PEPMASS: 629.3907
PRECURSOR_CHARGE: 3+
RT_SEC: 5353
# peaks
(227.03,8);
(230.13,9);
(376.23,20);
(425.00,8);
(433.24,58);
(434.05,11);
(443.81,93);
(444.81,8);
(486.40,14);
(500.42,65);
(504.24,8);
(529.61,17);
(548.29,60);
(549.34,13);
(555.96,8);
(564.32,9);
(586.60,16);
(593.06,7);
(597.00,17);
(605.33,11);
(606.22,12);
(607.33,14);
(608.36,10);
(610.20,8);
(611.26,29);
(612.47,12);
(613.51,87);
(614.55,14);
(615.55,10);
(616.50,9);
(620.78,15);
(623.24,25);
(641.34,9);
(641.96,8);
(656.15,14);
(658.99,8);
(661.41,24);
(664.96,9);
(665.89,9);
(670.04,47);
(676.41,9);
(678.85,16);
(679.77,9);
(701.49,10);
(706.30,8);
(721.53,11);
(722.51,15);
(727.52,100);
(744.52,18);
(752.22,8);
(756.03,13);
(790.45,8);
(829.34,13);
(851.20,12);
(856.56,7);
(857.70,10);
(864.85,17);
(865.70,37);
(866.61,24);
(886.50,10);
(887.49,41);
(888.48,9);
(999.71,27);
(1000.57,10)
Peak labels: y1 at 376.23, y2 at 433.24, y3 at 548.29, y4 at 661.41, y5 at 790.45, y6 at 887.49, b4 at 886.50, b4++ at 443.81, b5 at 999.71, b5++ at 500.42, b7++ at 613.51, b8++ at 670.04, b9++ at 727.52, b10++ at 756.03, y2 isotope at 434.05, y3 isotope at 549.34, y6 isotope at 888.48
Candidate: (tmt)-K(tmt)LGELPEIN(deam)GK(tmt) (0.99)
Chemical formula: C77[13C]12H151N16[15N]3O24
Calculated monoisotopic mass: 1885.1493 Da
Mass error: +0.5 ppm
Cleavages seen: 7 of 10
Source protein: Alpha-globin transcription factor CP2 (TFCP2, Q12800)
Protein's organism: Homo sapiens
Observed mass: 1885.150 Da

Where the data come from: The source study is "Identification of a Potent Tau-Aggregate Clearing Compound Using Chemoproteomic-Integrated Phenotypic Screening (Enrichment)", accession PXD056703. The sample was obtained from Homo sapiens. Live SH-SY5Y cells treated with probe (5 µM) ± competitor (25 µM) 30 min; lysis, CuAAC click to biotin-azide, MeOH/CHCl3 precipitation, reduction/alkylation, streptavidin enrichment, on-bead trypsin digestion, TMT labelling, fractionation; Orbitrap Fusion Lumos. Experimental condition: strain: SH-SY5Y; material: cell lysate; extract: streptavidin enrichment of probe-labelled proteins. Protease: trypsin. Mass spectrometer Orbitrap Fusion Lumos, fragmentation CID. Fragment tolerance: 0.5 m/z.